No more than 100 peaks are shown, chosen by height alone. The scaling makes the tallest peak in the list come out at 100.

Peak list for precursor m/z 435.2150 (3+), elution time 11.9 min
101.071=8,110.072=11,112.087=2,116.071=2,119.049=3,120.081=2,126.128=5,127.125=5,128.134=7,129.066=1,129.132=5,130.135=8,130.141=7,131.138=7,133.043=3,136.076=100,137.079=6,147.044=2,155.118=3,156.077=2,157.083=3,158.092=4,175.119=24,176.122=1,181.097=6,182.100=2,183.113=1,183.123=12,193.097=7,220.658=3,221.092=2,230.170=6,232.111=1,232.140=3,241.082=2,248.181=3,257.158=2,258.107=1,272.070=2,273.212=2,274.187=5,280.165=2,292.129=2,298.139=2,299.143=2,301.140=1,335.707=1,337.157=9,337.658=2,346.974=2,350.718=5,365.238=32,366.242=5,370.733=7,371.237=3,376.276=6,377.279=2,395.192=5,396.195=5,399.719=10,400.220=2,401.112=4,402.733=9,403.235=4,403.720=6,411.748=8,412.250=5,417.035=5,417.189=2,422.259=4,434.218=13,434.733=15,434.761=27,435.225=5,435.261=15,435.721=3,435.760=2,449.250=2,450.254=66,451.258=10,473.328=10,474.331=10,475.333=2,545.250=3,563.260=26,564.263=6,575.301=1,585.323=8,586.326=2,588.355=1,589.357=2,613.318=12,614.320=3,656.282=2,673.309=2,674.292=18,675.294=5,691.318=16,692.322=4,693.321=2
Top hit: (+229.16)-YGYQEC(+57.02)VR
Estimated confidence: secure
Intensity explained: 62%
Cleavages seen: 5 of 7
Protein's organism: Oceanidesulfovibrio marinus
Observed mass: 1302.623 Da
Order taken from the database: Y1-G2, E5-C6
Explained peaks: y1 175.119; y2 274.187; y4 563.260; y5 691.318; b2 450.254; b3 613.318; y1-NH3 158.092; y2-NH3 257.158; y3-NH3 417.189; y4-H2O 545.250; y5-H2O 673.309; y5-NH3 674.292; y5-H2O++ 337.157; a1 365.238; a2 422.259; a3 585.323; internal GY-CO 193.097; internal GY 221.092; internal QE 258.107; internal YQ 292.129; immonium Q 101.071; immonium R-NH3 112.087; immonium C(cam) 133.043; immonium Y 136.076; intact tag 230.170; tag reporter 126.128; tag reporter 127.125; tag reporter 128.134; tag reporter 129.132; tag reporter 130.135; tag reporter 130.141; tag reporter 131.138; immonium Y 13C 137.079; y1 13C 176.122; y5-H2O++ 13C 337.658; a1 13C 366.242; b2 13C 451.258; y4 13C 564.263; a3 13C 586.326; b3 13C 614.320; y5-NH3 13C 675.294; y5 13C 692.322; y5 13C2 693.321

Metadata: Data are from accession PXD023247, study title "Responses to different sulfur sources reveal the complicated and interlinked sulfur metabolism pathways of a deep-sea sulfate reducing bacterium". The sample was prepared from Oceanidesulfovibrio marinus. Sample details: run type: fraction series; strain: CS1; material: cells. The protease used was trypsin. The spectra come from Q Exactive Plus, and fragmentation was by HCD.